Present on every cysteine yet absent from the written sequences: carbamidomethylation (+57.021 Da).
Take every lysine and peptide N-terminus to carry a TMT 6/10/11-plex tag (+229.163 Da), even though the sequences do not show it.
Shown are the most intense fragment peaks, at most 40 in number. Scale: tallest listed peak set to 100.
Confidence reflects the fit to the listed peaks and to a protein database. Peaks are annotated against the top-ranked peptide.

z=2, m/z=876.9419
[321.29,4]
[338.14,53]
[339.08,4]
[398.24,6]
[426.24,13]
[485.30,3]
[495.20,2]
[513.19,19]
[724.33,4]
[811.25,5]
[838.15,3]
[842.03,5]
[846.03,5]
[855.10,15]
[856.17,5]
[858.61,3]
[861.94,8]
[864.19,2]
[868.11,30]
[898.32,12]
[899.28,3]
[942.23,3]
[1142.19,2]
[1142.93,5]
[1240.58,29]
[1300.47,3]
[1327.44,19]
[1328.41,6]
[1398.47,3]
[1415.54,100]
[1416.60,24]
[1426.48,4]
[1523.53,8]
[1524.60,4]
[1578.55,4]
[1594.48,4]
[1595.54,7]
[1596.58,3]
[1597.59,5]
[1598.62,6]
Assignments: 338.14 -> y2, 855.10 -> y7, 942.23 -> y8, 1240.58 -> y11, 1327.44 -> y12, 1426.48 -> y13, 426.24 -> b2, 513.19 -> b3, 724.33 -> b5, 811.25 -> b6, 898.32 -> b7, 1300.47 -> b11, 1415.54 -> b12, 1578.55 -> b13, 838.15 -> y7-17, 495.20 -> b3-18, 1398.47 -> b12-17, 398.24 -> a2, 485.30 -> a3, 868.11 -> parent-18^2+, 856.17 -> y7 isotope, 899.28 -> b7 isotope, 1328.41 -> y12 isotope, 1416.60 -> b12 isotope
Rank 1: PVSPNSSPFGTDYR (prob. 99%)
Mods: only the fixed ones | Monoisotopic mass: 1751.8682 Da | Precursor error: +0.6 ppm | Bond coverage: 9 of 13 | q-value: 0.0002 | Source protein: CTTNBP2 N-terminal-like protein (Cttnbp2nl, Q99LJ0) | Taxon: Mus musculus

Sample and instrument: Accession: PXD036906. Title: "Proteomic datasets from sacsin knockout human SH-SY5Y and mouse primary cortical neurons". Organism of origin: Mus musculus. The proteins had been digested by trypsin. How were the ions fragmented? By CID. Low-resolution MS/MS; allow 0.5 m/z on fragment masses.